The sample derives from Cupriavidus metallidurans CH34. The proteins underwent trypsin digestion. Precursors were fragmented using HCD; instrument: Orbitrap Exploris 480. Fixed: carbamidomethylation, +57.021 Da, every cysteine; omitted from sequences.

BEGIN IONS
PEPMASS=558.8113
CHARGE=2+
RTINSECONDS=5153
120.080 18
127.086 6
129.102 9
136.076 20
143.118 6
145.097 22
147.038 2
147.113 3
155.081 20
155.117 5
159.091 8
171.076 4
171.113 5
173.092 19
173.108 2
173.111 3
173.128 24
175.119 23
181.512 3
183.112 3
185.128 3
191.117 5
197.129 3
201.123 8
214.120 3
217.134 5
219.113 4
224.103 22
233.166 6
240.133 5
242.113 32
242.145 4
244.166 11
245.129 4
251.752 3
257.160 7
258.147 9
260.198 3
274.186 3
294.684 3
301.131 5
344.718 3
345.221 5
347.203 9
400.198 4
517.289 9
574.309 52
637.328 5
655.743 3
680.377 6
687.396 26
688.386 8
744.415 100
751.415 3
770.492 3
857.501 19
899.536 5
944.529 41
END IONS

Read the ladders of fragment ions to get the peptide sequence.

The precursor has m/z 558.8113 and charge 2+, which gives a neutral mass of 1115.608 Da.

y ladder (C-terminus first), start = water + proton (19.018):
y1 175.119: +156.101 = R
y2 274.186: +99.067 = V
y4 517.289: +243.103 = tentatively D + K, or D + Q, or E + N, or G + W, order unknown
y5 574.309: +57.020 = G
y6 687.396: +113.087 = L/I
y7 744.415: +57.019 = G
y8 857.501: +113.086 = L/I
y9 944.529: +87.028 = S
Last y ion to whole peptide (MH+): 172.09 = tentatively A + T, order unknown

Partial sequence: [172.09]SLGLG[243.103]VR. Read L as L or I.

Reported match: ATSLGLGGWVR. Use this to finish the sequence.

172.09 Da is AT, whose residues add up to 172.085.
243.103 Da is GW, whose residues add up to 243.101.
Peptide mass: 1115.609 Da (calculated).

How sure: 99%
Peak annotations: 175.119 is y1, 274.186 is y2, 517.289 is y4, 574.309 is y5, 687.396 is y6, 744.415 is y7, 857.501 is y8, 944.529 is y9, 173.092 is b2, 257.160 is y2-NH3, 155.081 is b2-H2O, 242.113 is b3-H2O, 145.097 is a2, 143.118 is int. LG-CO, 171.113 is int. LG, 173.128 is int. SL-CO, 183.112 is int. SL-H2O, 201.123 is int. SL, 240.133 is int. SLG-H2O, 258.147 is int. SLG, 301.131 is int. GGW, 400.198 is int. GGWV, 159.091 is imm(W)